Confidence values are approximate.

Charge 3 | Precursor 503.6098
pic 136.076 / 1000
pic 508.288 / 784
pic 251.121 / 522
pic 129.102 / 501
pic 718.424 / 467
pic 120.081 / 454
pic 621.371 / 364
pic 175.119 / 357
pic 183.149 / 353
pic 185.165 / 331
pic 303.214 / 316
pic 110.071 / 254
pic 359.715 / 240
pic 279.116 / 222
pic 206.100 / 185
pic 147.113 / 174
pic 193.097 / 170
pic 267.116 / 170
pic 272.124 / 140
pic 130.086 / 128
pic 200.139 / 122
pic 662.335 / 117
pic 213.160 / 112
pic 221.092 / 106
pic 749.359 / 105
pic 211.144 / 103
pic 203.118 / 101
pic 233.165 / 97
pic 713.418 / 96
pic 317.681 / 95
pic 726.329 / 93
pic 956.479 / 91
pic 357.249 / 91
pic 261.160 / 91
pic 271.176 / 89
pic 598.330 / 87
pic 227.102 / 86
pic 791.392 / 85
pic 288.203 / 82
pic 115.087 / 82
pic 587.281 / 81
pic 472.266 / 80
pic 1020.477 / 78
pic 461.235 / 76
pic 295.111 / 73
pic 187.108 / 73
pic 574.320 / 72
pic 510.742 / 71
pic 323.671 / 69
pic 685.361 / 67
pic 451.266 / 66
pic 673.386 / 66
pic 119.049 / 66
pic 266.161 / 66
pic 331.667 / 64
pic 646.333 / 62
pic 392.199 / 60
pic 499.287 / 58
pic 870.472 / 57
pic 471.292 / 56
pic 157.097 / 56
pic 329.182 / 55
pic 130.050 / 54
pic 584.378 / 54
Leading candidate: AKELGYEPLGYIR (99%)
Modified residues: none
Precursor error: +2.7 ppm
Bond coverage: 9 of 12
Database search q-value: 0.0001
From protein: 3-ketoacyl-CoA thiolase (fadI, B6EJ26)
Taxon: Aliivibrio salmonicida
Stretches of unproven order: A1-K2, L4-G5, Y6-E7
Peak annotations: 136.076 = immonium Y, 175.119 = y1, 200.139 = b2, 271.176 = y2-NH3, 288.203 = y2, 329.182 = b3, 359.715 = y6²⁺, 451.266 = y3, 471.292 = a5, 499.287 = b5, 508.288 = y4, 621.371 = y5, 646.333 = y11-H2O²⁺, 718.424 = y6, 791.392 = b7

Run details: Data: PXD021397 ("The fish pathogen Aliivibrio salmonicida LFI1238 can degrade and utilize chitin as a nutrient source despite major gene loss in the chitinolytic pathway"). Sample: Aliivibrio salmonicida LFI1238. Experimental condition: strain: LFI1238; medium: minimal medium with 1% beta-chitin as sole carbon source; time: mid-exponential phase. Peptides were produced with trypsin as the protease. The peptide ions were fragmented by HCD; the mass spectrometer was Q Exactive.